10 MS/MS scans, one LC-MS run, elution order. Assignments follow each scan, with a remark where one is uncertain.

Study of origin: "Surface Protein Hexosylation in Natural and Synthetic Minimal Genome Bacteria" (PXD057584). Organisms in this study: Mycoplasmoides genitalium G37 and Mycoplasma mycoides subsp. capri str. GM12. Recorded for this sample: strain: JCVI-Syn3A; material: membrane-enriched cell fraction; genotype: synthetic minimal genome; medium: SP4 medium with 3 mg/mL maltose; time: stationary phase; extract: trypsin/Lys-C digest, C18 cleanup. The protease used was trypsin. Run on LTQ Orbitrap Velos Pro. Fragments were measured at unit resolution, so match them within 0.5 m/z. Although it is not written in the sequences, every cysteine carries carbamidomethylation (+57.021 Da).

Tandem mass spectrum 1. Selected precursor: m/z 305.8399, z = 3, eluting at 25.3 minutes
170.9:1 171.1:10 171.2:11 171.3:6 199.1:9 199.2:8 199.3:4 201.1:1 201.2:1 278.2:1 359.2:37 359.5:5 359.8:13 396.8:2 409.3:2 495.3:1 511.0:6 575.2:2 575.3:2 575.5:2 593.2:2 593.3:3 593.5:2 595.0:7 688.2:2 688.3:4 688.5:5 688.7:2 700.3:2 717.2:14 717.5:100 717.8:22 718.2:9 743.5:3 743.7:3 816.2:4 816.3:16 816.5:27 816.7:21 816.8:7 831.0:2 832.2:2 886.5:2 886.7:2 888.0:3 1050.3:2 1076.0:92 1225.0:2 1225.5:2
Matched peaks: none made
What it could be: no peptide assigned

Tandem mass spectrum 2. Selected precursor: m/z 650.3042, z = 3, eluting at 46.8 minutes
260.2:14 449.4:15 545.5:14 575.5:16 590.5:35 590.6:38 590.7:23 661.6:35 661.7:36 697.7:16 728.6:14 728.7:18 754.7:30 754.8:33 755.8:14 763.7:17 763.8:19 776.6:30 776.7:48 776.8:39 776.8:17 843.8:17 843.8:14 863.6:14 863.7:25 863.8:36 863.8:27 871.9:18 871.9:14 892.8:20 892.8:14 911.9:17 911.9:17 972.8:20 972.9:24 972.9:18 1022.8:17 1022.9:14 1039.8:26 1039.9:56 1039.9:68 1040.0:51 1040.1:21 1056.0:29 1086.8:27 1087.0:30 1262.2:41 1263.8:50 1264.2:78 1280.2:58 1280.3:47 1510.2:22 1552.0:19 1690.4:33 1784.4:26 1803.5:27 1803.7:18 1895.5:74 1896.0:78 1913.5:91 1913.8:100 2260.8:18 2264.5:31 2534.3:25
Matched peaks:
y5 590.6
y6 +A 661.7
y7 +D 776.7
y8 +S 863.8
b6 728.7
b7 +D 843.8
b8 +E 972.9
b9 +N 1086.8
What it could be:
1) IKEELDDENSDASQLDK, fairly high

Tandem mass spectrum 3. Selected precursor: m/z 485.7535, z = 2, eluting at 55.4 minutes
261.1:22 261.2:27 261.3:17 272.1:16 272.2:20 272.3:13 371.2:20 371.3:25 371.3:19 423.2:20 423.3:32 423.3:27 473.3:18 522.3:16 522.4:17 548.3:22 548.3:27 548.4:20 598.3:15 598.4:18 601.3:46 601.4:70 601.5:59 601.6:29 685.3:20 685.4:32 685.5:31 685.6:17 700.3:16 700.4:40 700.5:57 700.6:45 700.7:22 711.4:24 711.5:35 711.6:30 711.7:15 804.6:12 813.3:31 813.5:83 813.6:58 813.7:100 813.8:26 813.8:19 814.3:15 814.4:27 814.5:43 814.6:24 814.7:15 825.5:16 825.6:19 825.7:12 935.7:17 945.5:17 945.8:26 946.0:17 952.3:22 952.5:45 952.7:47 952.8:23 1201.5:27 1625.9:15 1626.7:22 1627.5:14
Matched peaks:
y3 +FTR 423.3
y4 +V 522.4
y5 +Y 685.4
y6 +E 814.5
b5 548.3
What it could be:
1) GVEYVFTR, low

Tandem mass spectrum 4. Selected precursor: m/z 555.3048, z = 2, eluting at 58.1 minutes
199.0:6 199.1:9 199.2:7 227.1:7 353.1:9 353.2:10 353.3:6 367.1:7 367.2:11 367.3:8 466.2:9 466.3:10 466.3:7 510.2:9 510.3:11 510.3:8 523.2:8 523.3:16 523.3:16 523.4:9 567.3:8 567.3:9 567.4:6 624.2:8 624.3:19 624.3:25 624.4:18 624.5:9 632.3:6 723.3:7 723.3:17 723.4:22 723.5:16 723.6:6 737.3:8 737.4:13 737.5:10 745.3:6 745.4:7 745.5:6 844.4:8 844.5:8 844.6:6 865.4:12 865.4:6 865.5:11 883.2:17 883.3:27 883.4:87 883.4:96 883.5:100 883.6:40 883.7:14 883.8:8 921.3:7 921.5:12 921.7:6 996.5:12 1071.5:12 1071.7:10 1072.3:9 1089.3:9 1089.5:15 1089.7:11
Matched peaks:
y4 510.3
y6 +NV 723.4
y7 +C 883.5
y8 +I 996.5
b2 +LI 227.1
y6-18^2 353.3
y7-18 865.4
a2 199.1
What it could be:
1) LICNVSIYK, low

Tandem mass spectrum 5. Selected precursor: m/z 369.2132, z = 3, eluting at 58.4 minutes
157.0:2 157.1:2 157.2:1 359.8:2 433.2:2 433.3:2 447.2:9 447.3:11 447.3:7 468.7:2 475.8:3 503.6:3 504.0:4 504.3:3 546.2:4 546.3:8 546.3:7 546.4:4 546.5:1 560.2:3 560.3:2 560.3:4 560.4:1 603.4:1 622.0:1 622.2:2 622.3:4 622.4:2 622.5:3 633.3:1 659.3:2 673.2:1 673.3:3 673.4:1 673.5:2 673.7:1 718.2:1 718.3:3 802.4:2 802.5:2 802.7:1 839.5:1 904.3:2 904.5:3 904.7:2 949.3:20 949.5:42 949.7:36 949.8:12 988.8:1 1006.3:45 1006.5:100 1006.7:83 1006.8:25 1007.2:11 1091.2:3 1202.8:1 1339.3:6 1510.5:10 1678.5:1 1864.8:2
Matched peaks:
y4 447.3
y5 +I 560.3
y6 +I 673.3
y7 +E 802.5
y8 +F 949.5
y8^2 475.8
y9 +G 1006.5
y9^2 504.0
b2 +VG 157.1
b4 +FE 433.2
b5 +I 546.3
b6 +I 659.3
What it could be:
1) VGFEIIN(deam)GKK, fairly high

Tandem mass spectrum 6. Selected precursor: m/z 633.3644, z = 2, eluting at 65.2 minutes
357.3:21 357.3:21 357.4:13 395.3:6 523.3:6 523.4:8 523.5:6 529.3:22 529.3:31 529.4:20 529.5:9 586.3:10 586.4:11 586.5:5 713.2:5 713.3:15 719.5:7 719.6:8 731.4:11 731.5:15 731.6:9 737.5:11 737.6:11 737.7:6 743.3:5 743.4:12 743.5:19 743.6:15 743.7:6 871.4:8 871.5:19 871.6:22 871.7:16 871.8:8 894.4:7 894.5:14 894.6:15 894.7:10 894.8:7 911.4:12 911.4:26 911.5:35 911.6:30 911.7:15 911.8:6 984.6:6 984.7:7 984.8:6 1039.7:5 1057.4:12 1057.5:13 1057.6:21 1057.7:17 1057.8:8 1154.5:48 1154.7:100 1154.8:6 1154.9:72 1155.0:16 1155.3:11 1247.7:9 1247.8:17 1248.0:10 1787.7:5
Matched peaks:
y4 529.3
y6 +LT 743.5
y7 +Q 871.6
y8 +L 984.7
b4 395.3
b5 +Q 523.4
b7 +LT 737.6
b7-18 719.6
What it could be:
1) APLLQLTPEQR, medium

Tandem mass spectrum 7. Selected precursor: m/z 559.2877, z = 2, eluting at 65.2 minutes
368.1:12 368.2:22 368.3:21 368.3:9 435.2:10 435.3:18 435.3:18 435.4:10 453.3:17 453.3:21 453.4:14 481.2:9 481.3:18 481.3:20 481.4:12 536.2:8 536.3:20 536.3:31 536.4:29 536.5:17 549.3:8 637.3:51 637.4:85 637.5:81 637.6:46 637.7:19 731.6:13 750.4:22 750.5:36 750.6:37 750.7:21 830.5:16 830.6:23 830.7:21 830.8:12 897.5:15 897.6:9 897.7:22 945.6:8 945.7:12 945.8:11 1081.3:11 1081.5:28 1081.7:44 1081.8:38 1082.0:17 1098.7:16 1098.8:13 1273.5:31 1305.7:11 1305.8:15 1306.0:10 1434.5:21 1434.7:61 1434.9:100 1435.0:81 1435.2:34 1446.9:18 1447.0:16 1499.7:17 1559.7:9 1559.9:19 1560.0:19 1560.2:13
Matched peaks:
y3 +PYR 435.3
y4 +T 536.3
y5 +T 637.4
y6 +I 750.6
y7 +F 897.7
b3 +YGF 368.2
b4 +I 481.3
What it could be:
1) YGFITTPYR, fairly high

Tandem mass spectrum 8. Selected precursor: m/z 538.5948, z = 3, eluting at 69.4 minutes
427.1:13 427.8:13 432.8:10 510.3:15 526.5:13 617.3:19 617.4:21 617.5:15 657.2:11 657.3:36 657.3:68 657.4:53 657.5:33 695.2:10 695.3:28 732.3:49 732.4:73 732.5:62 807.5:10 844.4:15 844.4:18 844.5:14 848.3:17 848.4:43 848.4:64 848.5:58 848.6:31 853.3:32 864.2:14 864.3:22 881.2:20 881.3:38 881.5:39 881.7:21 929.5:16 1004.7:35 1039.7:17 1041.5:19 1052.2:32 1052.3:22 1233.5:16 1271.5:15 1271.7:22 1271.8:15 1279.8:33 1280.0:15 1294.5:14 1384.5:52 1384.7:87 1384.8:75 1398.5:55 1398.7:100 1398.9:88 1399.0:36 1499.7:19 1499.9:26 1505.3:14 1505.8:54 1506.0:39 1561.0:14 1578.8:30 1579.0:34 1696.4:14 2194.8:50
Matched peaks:
y4 510.3
y5 +F 657.3
y10 1271.7
y11 +I 1384.7
y12 +D 1499.9
b7 844.4
b10 +IFE 1233.5
b10^2 617.4
What it could be:
1) NDIKEEDIFEAYK, medium

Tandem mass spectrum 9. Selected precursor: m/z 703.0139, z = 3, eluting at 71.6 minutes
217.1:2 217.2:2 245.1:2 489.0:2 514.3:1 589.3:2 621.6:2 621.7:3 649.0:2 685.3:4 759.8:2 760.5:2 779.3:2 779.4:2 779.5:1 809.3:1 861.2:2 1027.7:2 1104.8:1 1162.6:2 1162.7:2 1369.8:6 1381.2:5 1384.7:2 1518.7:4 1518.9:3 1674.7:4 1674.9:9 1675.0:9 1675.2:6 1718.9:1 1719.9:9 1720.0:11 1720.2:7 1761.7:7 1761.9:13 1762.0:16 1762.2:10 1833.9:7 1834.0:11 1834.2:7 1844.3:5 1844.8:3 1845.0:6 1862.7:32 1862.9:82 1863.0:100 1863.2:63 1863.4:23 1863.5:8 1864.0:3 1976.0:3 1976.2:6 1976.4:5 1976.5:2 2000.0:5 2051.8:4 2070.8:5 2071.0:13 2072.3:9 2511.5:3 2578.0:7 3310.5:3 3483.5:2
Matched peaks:
y12 1518.7
y14 +GV 1675.0
y15 +S 1762.0
y16 +T 1863.0
y17 +I 1976.2
b7-18 685.3
What it could be:
1) MITSGVNNLYNHYPQIDK, low

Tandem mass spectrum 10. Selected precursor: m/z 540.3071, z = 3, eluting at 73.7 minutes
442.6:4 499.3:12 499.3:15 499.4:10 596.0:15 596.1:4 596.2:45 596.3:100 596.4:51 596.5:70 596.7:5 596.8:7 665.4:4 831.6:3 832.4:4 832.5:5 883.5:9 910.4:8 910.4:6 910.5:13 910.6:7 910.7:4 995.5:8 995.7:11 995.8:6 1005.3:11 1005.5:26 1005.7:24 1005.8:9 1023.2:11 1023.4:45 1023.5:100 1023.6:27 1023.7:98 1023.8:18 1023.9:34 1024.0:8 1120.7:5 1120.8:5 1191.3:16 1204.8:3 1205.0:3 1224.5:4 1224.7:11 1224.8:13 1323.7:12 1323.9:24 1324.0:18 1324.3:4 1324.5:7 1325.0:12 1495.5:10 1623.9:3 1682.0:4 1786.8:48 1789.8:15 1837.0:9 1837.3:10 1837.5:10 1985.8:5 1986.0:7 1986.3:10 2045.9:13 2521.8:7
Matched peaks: none made
What it could be: unidentified